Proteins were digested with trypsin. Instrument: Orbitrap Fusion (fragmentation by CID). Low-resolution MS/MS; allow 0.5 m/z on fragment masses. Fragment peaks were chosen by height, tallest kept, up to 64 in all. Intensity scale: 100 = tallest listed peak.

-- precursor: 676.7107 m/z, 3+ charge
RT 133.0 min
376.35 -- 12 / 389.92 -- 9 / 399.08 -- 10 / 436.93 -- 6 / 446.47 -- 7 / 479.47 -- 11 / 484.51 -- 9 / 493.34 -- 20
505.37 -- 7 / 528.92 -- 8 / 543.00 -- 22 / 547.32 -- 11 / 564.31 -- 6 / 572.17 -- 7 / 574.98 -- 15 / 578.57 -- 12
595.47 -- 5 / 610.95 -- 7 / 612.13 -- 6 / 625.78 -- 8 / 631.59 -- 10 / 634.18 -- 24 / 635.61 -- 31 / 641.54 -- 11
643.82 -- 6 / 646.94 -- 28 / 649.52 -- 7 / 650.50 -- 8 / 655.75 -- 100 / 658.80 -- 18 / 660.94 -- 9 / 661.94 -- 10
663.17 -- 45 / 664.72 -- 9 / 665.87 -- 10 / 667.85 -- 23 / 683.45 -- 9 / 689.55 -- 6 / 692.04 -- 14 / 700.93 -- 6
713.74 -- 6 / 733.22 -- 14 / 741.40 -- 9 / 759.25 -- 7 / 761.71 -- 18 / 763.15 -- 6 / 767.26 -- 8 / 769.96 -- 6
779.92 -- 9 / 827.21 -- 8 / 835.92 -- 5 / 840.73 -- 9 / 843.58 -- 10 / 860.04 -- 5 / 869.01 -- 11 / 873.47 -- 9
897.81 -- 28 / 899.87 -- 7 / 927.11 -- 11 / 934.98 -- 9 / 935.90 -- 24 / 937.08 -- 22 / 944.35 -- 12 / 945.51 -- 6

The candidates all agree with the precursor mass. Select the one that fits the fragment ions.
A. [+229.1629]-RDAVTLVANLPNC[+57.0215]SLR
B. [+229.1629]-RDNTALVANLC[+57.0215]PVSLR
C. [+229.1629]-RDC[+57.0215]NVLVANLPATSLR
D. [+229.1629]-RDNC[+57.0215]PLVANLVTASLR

Pick D, [+229.1629]-RDNC[+57.0215]PLVANLVTASLR. How many b and y ions does each candidate match? 5 for A, 5 for B, 5 for C and 14 for D.

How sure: 99%
Peak identities:
635.61 b9^2
543.00 b7^2
493.34 b6^2
692.04 b10^2
578.57 b8^2
547.32 y5
873.47 y8
741.40 b11^2 or y7-18
446.47 y4